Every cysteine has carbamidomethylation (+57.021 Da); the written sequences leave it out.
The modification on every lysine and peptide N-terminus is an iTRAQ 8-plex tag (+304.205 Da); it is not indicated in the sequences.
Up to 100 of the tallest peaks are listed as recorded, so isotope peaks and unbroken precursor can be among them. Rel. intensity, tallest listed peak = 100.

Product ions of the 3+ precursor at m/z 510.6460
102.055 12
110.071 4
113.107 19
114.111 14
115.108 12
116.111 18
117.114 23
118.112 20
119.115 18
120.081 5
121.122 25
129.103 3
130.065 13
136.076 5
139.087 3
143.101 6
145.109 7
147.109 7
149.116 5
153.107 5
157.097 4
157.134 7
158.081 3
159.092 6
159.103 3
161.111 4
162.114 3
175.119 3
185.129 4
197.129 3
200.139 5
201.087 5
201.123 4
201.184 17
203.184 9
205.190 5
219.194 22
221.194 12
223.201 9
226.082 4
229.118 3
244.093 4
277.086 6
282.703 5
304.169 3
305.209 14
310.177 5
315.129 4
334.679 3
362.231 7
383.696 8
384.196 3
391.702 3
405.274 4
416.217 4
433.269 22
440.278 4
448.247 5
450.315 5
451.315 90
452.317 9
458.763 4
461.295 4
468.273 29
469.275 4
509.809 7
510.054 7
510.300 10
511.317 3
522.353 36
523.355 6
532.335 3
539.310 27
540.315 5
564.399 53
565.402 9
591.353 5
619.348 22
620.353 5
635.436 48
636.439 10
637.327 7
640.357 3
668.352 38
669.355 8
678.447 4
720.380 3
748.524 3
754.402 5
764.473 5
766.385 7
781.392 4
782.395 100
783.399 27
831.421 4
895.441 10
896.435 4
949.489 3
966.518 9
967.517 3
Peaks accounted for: y1 451.315, y2 564.399, y2(2+) 282.703, y3 635.436, y4 748.524, b1 468.273, b2 539.310, b3 668.352, b4 782.395, b6 966.518, b6-NH3 949.489, a1 440.278, a3 640.357, a4 754.402, internal IA-CO 157.134, internal IA 185.129, internal AE 201.087, internal EN-H2O 226.082, internal EN 244.093, internal AEN 315.129, Imm-E 102.055, Imm-Y 136.076, whole tag 305.209, reporter ion 113.107, reporter ion 114.111, reporter ion 115.108, reporter ion 116.111, reporter ion 117.114, reporter ion 118.112, reporter ion 119.115, reporter ion 121.122, y1 M+1 452.317, b1 M+1 469.275, b2 M+1 540.315, y2 M+1 565.402, y3 M+1 636.439, b3 M+1 669.355, b4 M+1 783.399, b6 M+1 967.517
Assignment: YAENIALK (prob. 99%)
Molecular formula: C56[13C]14H116N16[15N]2O19; Monoisotopic mass: 1528.9075 Da; Mass error: +5.7 ppm; Matched intensity: 63%; Bond coverage: 7 of 7

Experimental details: The sample comes from Phaeodactylum tricornutum. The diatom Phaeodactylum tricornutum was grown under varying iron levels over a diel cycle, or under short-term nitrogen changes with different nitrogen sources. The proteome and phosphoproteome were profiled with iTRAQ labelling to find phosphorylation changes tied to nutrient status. Conditions of this sample: material: cells. Proteolysis was carried out with trypsin. Data acquired on LTQ Orbitrap Velos.